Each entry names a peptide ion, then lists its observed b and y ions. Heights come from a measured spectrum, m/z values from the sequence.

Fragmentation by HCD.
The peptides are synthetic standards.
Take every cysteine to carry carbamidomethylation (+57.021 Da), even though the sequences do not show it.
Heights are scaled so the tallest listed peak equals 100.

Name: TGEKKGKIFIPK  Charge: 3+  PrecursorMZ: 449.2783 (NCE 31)
peak(147.113, 22) = y1+;
peak(159.076, 19) = b2+;
peak(244.166, 100) = y2+;
peak(288.119, 6) = b3+;
peak(309.205, 4) = y5++;
peak(357.250, 8) = y3+;
peak(365.216, 21) = b7++;
peak(421.758, 19) = b8++;
peak(465.810, 7) = y8++;
peak(495.293, 18) = b9++;
peak(504.318, 15) = y4+;
peak(529.858, 12) = y9++;
peak(544.309, 10) = b5+;
peak(551.835, 74) = b10++;
peak(594.379, 6) = y10++;
peak(617.402, 7) = y5+;
peak(622.890, 39) = y11++;
peak(729.425, 6) = b7+

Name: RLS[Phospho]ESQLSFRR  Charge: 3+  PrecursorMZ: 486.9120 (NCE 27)
peak(175.119, 44) = y1+;
peak(270.192, 41) = b2+;
peak(283.164, 13) = y4++;
peak(339.706, 12) = y5++;
peak(403.735, 8) = y6++;
peak(447.251, 100) = y7++;
peak(478.288, 32) = y3+;
peak(511.773, 93) = y8++;
peak(565.320, 29) = y4+;
peak(566.233, 12) = b4+;
peak(595.272, 22) = y9++;
peak(642.808, 28) = b10++;
peak(653.265, 7) = b5+;
peak(678.405, 11) = y5+;
peak(781.324, 15) = b6+

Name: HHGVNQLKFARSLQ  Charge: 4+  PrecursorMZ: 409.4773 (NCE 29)
peak(138.066, 21) = b2++;
peak(147.076, 38) = y1+;
peak(166.577, 8) = b3++;
peak(216.111, 8) = b4++;
peak(260.160, 2) = y2+;
peak(273.133, 39) = b5++;
peak(275.125, 100) = b2+;
peak(332.147, 67) = b3+;
peak(337.162, 55) = b6++;
peak(361.203, 2) = y6++;
peak(393.704, 8) = b7++;
peak(425.251, 10) = y7++;
peak(430.239, 31) = b11+++;
peak(431.215, 35) = b4+;
peak(457.751, 1) = b8++;
peak(459.250, 53) = b12+++;
peak(481.793, 7) = y8++;
peak(496.944, 49) = b13+++;
peak(503.294, 16) = y4+;
peak(531.286, 6) = b9++;
peak(545.258, 25) = b5+;
peak(545.822, 4) = y9++;
peak(574.331, 29) = y5+;
peak(602.844, 30) = y10++;
peak(644.855, 2) = b11++;
peak(673.316, 37) = b6+;
peak(680.888, 2) = y12++;
peak(688.371, 4) = b12++;
peak(721.399, 57) = y6+;
peak(786.401, 15) = b7+;
peak(849.494, 16) = y7+;
peak(962.578, 7) = y8+

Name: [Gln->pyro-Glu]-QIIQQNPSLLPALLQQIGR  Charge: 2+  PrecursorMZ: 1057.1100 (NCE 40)
peak(175.119, 17) = y1+;
peak(225.123, 8) = b2+;
peak(232.140, 14) = y2+;
peak(338.207, 26) = b3+;
peak(345.224, 6) = y3+;
peak(466.266, 13) = b4+;
peak(594.325, 10) = b5+;
peak(601.342, 9) = y5+;
peak(708.367, 8) = b6+;
peak(714.426, 10) = y6+;
peak(827.510, 8) = y7+;
peak(898.547, 4) = y8+;
peak(995.600, 100) = y9+;
peak(1108.684, 28) = y10+;
peak(1221.768, 12) = y11+;
peak(1308.800, 6) = y12+;
peak(1405.853, 61) = y13+;
peak(1519.896, 13) = y14+

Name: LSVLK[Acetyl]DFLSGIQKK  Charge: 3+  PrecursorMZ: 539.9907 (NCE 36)
peak(147.113, 9) = y1+;
peak(201.123, 26) = b2+;
peak(275.208, 21) = y2+;
peak(287.190, 2) = y5++;
peak(292.194, 2) = b5++;
peak(300.192, 12) = b3+;
peak(330.706, 7) = y6++;
peak(349.708, 3) = b6++;
peak(387.248, 3) = y7++;
peak(403.266, 18) = y3+;
peak(413.276, 4) = b4+;
peak(460.782, 3) = y8++;
peak(516.350, 7) = y4+;
peak(518.295, 10) = y9++;
peak(573.372, 31) = y5+;
peak(583.381, 3) = b5+;
peak(603.348, 39) = y10++;
peak(659.890, 36) = y11++;
peak(660.404, 100) = y6+;
peak(698.408, 10) = b6+;
peak(709.424, 10) = y12++;
peak(752.940, 13) = y13++;
peak(773.488, 32) = y7+;
peak(845.477, 2) = b7+;
peak(920.556, 32) = y8+;
peak(1035.583, 62) = y9+;
peak(1205.689, 27) = y10+;
peak(1318.773, 8) = y11+

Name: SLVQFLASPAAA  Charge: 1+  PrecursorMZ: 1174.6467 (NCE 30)
peak(161.092, 2) = y2+;
peak(201.123, 11) = b2+;
peak(232.129, 4) = y3+;
peak(300.192, 7) = b3+;
peak(329.182, 100) = y4+;
peak(416.214, 26) = y5+;
peak(428.250, 23) = b4+;
peak(487.251, 3) = y6+;
peak(575.319, 29) = b5+;
peak(600.335, 6) = y7+;
peak(688.403, 18) = b6+;
peak(747.404, 10) = y8+;
peak(759.440, 14) = b7+;
peak(846.472, 9) = b8+;
peak(943.525, 2) = b9+;
peak(1014.562, 3) = b10+;
peak(1085.599, 2) = b11+

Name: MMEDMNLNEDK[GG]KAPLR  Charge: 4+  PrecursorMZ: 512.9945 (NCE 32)
peak(175.119, 21) = y1+;
peak(193.132, 5) = y3++;
peak(263.088, 22) = b2+;
peak(288.203, 4) = y2+;
peak(385.256, 71) = y3+;
peak(392.131, 5) = b3+;
peak(413.767, 28) = y6++;
peak(456.293, 56) = y4+;
peak(471.280, 21) = y7++;
peak(507.158, 40) = b4+;
peak(535.801, 30) = y8++;
peak(592.823, 100) = y9++;
peak(638.198, 11) = b5+;
peak(649.365, 44) = y10++;
peak(706.386, 24) = y11++;
peak(752.241, 14) = b6+;
peak(771.906, 8) = y12++;
peak(826.526, 9) = y6+;
peak(829.420, 20) = y13++;
peak(893.941, 13) = y14++;
peak(941.553, 10) = y7+;
peak(1184.638, 9) = y9+

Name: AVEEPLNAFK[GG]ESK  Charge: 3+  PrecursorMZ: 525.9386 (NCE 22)
peak(147.113, 2) = y1+;
peak(171.113, 32) = b2+;
peak(234.145, 3) = y2+;
peak(300.155, 3) = b3+;
peak(363.187, 3) = y3+;
peak(376.701, 2) = y5++;
peak(412.219, 2) = y6++;
peak(429.198, 4) = b4+;
peak(469.241, 5) = y7++;
peak(525.783, 8) = y8++;
peak(574.309, 61) = y9++;
peak(605.325, 7) = y4+;
peak(638.830, 12) = y10++;
peak(639.335, 9) = b6+;
peak(703.352, 100) = y11++;
peak(752.394, 8) = y5+;
peak(752.886, 4) = y12++;
peak(753.378, 8) = b7+;
peak(823.431, 7) = y6+;
peak(824.415, 4) = b8+;
peak(937.474, 7) = y7+;
peak(1147.611, 6) = y9+